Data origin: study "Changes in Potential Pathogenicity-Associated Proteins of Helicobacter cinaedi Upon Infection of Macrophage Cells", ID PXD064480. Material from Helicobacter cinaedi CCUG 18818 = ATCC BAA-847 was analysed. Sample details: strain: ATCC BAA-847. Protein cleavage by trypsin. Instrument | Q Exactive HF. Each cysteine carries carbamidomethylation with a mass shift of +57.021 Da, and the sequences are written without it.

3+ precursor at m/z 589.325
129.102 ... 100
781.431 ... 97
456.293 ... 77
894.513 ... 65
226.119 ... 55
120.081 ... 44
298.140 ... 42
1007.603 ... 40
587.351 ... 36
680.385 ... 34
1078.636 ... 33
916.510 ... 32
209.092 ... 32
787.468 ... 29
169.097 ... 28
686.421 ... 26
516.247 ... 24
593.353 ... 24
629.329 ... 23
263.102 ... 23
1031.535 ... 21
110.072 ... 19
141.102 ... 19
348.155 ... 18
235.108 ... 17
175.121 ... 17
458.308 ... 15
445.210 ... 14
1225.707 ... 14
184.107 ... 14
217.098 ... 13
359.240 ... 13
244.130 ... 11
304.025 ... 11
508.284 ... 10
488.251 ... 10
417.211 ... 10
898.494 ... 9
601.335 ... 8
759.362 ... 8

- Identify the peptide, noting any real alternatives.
  #1 DKPAEFALITSHPALR (very strong, 98%)

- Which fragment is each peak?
  110.072: imm. H | 120.081: imm. F | 141.102: internal-PA-28 | 169.097: internal-PA | 175.121: y1 | 226.119: b2-18 | 244.130: b2 | 298.140: internal-PAE | 348.155: internal-AEF | 359.240: y3 | 445.210: internal-PAEF | 456.293: y4 | 508.284: y14^3 | 516.247: internal-PAEFA | 593.353: y5 | 629.329: internal-PAEFAL | 680.385: y6 | 759.362: b7 | 781.431: y7 | 894.513: y8 | 1007.603: y9 | 1078.636: y10 | 1225.707: y11
Another precursor seems to contribute: FDETVEVALR/2 at m/z 589.81, with 263.102: b2 | 458.308: y4 | 587.351: y5 | 686.421: y6 | 787.468: y7 | 916.510: y8 | 1031.535: y9